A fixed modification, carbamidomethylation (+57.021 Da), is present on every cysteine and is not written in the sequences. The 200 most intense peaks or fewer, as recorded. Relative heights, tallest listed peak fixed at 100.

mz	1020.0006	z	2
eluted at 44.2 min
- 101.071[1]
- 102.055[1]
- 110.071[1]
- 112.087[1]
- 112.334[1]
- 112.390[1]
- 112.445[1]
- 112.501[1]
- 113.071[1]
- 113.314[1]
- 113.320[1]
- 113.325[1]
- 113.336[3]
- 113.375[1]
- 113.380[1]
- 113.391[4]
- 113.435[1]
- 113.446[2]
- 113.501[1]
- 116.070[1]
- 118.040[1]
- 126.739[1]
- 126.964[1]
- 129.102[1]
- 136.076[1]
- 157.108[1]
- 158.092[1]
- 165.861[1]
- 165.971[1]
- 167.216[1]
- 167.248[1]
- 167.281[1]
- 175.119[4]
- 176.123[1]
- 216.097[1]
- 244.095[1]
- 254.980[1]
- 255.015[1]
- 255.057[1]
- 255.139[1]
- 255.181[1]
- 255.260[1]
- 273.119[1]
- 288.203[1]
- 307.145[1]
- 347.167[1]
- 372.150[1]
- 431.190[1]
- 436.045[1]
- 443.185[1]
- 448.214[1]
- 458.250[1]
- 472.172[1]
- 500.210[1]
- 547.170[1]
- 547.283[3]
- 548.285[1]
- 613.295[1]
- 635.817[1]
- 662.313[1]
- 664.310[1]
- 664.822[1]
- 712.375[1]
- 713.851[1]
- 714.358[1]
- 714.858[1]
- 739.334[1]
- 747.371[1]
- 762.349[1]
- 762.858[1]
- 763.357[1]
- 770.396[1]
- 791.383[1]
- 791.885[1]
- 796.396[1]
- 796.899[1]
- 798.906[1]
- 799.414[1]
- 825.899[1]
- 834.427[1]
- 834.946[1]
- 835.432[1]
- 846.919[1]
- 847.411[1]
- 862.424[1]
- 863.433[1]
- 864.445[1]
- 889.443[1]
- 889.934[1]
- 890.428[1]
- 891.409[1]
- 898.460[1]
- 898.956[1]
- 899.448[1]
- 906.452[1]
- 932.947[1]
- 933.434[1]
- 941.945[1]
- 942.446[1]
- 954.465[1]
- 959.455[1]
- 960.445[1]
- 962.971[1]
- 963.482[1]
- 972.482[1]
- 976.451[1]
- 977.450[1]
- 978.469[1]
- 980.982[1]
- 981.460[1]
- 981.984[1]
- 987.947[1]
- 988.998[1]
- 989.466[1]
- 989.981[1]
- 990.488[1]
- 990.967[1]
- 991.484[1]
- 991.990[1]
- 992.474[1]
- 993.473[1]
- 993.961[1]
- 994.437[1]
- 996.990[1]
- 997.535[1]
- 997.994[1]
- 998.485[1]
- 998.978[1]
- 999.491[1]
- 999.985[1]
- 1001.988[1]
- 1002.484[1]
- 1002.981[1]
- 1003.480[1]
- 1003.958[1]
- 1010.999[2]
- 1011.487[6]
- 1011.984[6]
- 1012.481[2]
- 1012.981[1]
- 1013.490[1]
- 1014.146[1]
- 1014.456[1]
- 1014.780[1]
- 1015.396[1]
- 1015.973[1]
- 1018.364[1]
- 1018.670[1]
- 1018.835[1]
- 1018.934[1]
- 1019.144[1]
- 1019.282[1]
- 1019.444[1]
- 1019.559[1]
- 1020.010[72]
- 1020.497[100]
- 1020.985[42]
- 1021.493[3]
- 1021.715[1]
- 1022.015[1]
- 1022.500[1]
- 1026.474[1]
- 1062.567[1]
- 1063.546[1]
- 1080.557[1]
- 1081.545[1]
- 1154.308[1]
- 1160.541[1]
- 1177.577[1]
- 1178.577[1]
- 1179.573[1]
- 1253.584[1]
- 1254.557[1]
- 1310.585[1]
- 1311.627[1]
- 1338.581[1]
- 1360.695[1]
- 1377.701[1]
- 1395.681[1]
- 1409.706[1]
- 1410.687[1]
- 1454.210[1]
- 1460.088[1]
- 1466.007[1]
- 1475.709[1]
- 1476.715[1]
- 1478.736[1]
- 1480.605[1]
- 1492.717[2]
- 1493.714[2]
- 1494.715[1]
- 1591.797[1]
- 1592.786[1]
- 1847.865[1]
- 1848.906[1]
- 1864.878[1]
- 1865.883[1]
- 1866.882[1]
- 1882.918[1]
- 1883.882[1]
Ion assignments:
ion	m/z
precursor-NH3(2+)	1011.487
precursor-NH3(2+)+i	1011.984
y1	175.119
y5	547.283
precursor-NH3(2+)+2i	1012.481
b14	1492.717
precursor-H2O(2+)	1010.999
b14+i	1493.714
b18+i	1865.883
b18	1864.878
y17(2+)+i	898.956
y17(2+)	898.460
y8	862.424
b11	1177.577
y5+i	548.285
b18+2i	1866.882
b14+2i	1494.715
b11+i	1178.577
precursor-NH3(2+)+3i	1012.981
y8+i	863.433
y9	977.450
y12-NH3	1310.585
y17-NH3(2+)	889.934
y1+i	176.123
y4	448.214
y17-NH3(2+)+i	890.428
y7	763.357
y12(2+)	664.310
y11(2+)	635.817
b18(2+)	932.947
b11+2i	1179.573
y15(2+)	798.906
y9-NH3	960.445
y18(2+)	962.971
y6	662.313
y9-H2O	959.455
y16(2+)	834.427
immonium R-NH3	112.087
immonium Q	101.071
b3	372.150
y3	347.167
b6	613.295
b15	1591.797
y11-NH3	1253.584
y1-NH3	158.092
y1-H2O	157.108
b18-NH3	1847.865
b13	1377.701
b4	443.185
y18-NH3(2+)	954.465
b15(2+)	796.396
y15(2+)+i	799.414
b15(2+)+i	796.899
b5	500.210
b14-NH3	1475.709
y16-NH3(2+)	825.899
y13(2+)	713.851
b16(2+)	846.919
y13(2+)+i	714.358
immonium H	110.071
b7	712.375
a2	216.097
b9	906.452
b14-NH3+i	1476.715
immonium E	102.055
y4-NH3	431.190
y13(2+)+2i	714.858
b2	244.095
y14(2+)	770.396
b11-NH3	1160.541
y2-NH3	273.119
y17-H2O(2+)	889.443
Putative peptide: NEQAGLVGHRDVTDVTGDR
Confidence: 99%
PTMs: none; Calculated mass: 2037.9828 Da; Precursor mass error: +1.9 ppm; Explained intensity: 14%; Cleavages seen: 17 of 18; Observed mass: 2037.987 Da

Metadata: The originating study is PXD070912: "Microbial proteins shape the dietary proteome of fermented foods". Bead-beating lysis in 5% SDS, S-Trap digestion with trypsin, 1 µg peptides on 75 cm PepMap C18 nanoLC, 140 min gradient, Orbitrap Exploris 480 DDA top-15. Cleaved with trypsin. Run on Orbitrap Exploris 480, fragmented with HCD.